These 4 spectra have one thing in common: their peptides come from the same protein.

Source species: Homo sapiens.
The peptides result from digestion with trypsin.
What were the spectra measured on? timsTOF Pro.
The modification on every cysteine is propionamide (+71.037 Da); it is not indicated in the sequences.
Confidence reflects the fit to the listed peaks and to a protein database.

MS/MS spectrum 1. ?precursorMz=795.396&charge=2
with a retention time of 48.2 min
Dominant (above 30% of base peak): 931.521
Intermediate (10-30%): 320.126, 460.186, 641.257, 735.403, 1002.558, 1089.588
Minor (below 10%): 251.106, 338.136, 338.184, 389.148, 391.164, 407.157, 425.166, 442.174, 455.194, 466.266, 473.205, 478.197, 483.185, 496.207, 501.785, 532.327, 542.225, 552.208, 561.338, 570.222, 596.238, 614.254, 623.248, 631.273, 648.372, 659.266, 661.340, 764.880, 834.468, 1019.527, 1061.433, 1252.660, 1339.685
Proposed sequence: YSSYSAPVSSSLSVR (near certain, 99%)
Fragment ions:
- 251.11: b_2+
- 320.13: b_3-H2O+
- 338.14: b_3+
- 425.17: internal SSYS
- 466.27: y_9++
- 483.19: b_4-H2O+
- 501.79: y_10++
- 561.34: y_5+
- 570.22: b_5-H2O+
- 631.27: a_6+
- 641.26: b_6-H2O+
- 648.37: y_6+
- 659.27: b_6+
- 661.34: y_13-H2O++
- 735.40: y_7+
- 834.47: y_8+
- 931.52: y_9+
- 1002.56: y_10+
- 1089.59: y_11+
- 1252.66: y_12+
- 1339.69: y_13+

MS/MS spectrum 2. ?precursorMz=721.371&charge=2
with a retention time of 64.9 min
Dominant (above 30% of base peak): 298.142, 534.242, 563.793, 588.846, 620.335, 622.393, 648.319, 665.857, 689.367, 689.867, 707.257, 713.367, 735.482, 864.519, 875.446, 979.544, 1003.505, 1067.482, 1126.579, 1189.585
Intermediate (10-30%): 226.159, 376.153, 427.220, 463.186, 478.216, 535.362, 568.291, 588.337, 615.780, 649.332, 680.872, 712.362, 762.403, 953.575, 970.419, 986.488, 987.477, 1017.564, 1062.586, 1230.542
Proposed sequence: DSLM[Oxidation]DEISFLKK (near certain, 99%)
Fragment ions:
- 298.14: b_3-H2O+
- 376.15: internal LM[Oxidation]D
- 463.19: b_4+
- 535.36: y_4+
- 563.79: y_9++
- 588.34: y_10-CH4SO++
- 620.34: y_10++
- 622.39: y_5+
- 648.32: b_11++
- 689.37: parent-CH4SO++
- 689.87: parent-CH4SO++ iso1
- 707.26: b_6+
- 712.36: parent-H2O++
- 735.48: y_6+
- 864.52: y_7+
- 979.54: y_8+
- 1062.59: y_9-CH4SO+
- 1126.58: y_9+

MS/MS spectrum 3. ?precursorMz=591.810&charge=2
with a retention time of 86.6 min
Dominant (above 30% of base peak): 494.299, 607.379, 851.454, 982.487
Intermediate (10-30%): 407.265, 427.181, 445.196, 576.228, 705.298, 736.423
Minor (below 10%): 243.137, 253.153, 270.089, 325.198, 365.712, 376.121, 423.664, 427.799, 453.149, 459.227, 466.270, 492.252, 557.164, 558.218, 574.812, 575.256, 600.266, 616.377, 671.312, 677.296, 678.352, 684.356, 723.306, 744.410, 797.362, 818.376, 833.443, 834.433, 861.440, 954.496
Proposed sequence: SLMDEISFLK (near certain, 99%)
Fragment ions:
- 407.27: y_3+
- 494.30: y_4+
- 558.22: b_5-H2O+
- 576.23: b_5+
- 607.38: y_5+
- 671.31: b_6-H2O+
- 736.42: y_6+
- 833.44: y_7-H2O+
- 834.43: y_7-NH3+
- 851.45: y_7+
- 982.49: y_8+

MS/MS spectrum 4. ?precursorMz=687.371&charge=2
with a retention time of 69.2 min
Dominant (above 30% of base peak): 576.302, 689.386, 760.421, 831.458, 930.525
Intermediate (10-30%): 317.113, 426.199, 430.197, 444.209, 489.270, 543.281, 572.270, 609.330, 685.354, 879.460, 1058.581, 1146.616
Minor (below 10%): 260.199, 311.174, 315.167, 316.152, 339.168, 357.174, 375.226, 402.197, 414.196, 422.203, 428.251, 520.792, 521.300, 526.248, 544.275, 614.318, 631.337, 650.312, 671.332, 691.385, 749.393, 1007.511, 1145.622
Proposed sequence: DLSQVAAISNDLK (near certain, 99%)
Fragment ions:
- 260.20: y_2+
- 315.17: internal SQV
- 316.15: b_3+
- 317.11: internal SND
- 375.23: y_3+
- 426.20: b_4-H2O+
- 428.25: internal LSQV
- 430.20: internal ISND
- 444.21: b_4+
- 489.27: y_4+
- 520.79: y_10-H2O++
- 526.25: b_5-NH3+
- 543.28: b_5+
- 576.30: y_5+
- 614.32: b_6+
- 685.35: b_7+
- 689.39: y_6+
- 760.42: y_7+
- 831.46: y_8+
- 930.53: y_9+
- 1058.58: y_10+
- 1145.62: y_11+

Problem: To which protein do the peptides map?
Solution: Neurofilament light polypeptide (NEFL, P07196).

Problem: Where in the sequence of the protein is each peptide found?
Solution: YSSYSAPVSSSLSVR (40-54), DLSQVAAISNDLK (72-84), DSLMDEISFLKK (214-225), SLMDEISFLK (215-224).

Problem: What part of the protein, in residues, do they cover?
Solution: Of the 543 residues in the protein, the peptides cover 40, or 7%.